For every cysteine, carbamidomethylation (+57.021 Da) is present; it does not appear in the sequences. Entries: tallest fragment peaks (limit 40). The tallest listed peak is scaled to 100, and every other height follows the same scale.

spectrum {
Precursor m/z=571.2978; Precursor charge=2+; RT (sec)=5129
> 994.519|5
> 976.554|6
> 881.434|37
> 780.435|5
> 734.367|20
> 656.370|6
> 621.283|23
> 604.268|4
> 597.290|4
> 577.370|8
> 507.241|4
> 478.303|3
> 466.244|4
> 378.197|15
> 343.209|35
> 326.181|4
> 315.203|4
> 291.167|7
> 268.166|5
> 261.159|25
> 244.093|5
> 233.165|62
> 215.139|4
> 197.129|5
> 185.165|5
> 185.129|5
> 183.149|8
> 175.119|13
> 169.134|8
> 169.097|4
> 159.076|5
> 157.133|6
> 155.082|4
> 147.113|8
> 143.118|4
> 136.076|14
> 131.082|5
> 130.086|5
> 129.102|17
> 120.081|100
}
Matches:
1. FLFLNESGSK	99%
Chemical formula: C53H80N12O16; Precursor mass error: -0.4 ppm; Intensity explained: 65%; Bonds covered: 8 of 9; Source protein: Electron transfer flavoprotein-ubiquinone oxidoreductase (etfD, Q1LP94); Location: 96-105; Taxon: Cupriavidus metallidurans; Neutral mass: 1140.581 Da; Order not shown by the fragments: G8-S9
Marked peaks:
- 120.081: immonium F
- 129.102: y1-H2O
- 130.086: y1-NH3
- 147.113: y1
- 233.165: a2
- 244.093: int. NE
- 261.159: b2
- 291.167: y3
- 378.197: y4
- 507.241: y5
- 621.283: y6
- 734.367: y7
- 881.434: y8
- 994.519: y9

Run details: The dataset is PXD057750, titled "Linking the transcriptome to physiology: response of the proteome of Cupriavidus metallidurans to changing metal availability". The sample is from Cupriavidus metallidurans CH34. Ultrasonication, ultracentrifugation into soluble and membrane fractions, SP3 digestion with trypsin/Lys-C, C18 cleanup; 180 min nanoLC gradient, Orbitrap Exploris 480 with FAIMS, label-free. The protein sample was treated with trypsin for digestion. The instrument in this experiment was Orbitrap Exploris 480; ions were fragmented by HCD.